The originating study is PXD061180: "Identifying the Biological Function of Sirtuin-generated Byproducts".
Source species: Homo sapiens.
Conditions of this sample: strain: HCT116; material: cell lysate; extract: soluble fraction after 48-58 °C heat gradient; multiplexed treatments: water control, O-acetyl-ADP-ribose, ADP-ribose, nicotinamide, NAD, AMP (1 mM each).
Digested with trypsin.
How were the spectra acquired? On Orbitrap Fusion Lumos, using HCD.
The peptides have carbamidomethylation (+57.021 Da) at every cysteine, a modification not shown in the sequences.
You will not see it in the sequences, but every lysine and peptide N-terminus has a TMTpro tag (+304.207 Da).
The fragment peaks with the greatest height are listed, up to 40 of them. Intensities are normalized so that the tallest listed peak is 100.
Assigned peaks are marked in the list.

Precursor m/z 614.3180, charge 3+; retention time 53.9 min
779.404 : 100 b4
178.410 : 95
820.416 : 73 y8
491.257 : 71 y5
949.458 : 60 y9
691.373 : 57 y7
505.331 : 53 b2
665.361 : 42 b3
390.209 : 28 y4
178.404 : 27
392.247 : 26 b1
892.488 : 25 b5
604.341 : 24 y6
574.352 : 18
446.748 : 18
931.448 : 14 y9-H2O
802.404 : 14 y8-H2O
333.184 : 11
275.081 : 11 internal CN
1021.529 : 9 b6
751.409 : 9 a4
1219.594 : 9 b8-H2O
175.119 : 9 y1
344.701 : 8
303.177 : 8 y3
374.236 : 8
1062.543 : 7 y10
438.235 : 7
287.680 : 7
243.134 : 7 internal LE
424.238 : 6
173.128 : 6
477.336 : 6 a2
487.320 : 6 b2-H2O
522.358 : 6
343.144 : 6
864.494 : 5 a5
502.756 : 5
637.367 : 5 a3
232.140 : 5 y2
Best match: SLCNLEESITSAGR (confidence 99%)
Modifications: only the fixed ones; Monoisotopic mass: 1839.9321 Da; Intensity explained: 75%; Neutral mass: 1839.932 Da; Residues the ladder does not order: none